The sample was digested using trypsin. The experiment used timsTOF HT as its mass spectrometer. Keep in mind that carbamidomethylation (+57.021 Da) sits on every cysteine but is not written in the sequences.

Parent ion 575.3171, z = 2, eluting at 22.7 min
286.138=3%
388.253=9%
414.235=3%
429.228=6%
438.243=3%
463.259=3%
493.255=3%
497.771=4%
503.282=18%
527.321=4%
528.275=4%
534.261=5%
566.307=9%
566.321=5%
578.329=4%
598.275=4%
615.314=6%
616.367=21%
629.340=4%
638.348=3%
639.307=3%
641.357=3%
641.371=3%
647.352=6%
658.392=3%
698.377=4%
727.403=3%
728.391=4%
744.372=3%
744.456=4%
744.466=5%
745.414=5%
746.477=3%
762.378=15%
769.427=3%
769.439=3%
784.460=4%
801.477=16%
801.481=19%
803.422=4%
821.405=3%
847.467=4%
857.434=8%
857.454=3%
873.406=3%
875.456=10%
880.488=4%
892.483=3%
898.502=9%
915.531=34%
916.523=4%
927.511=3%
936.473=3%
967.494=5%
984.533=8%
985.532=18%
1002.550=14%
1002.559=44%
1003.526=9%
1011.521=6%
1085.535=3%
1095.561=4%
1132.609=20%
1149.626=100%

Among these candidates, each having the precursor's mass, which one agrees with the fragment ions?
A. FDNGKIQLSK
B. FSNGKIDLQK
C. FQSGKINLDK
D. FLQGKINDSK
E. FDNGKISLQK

The answer is B.

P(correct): 0.99
Assignments:
1149.626: precursor
1002.559: y9
915.531: y8
616.367: y5
801.481: y7
985.532: y9-NH3
503.282: y4
762.378: b7
875.456: b8
566.307: precursor-H2O²⁺
898.502: y8-NH3
1003.526: b9
388.253: y3
984.533: y9-H2O
429.228: b8-H2O²⁺
647.352: b6
744.466: y6
534.261: b5
847.467: a8
629.340: b6-H2O
784.460: y7-NH3
744.372: b7-H2O
438.243: b8²⁺
493.255: b9-H2O²⁺
414.235: internal GKID
857.454: b8-H2O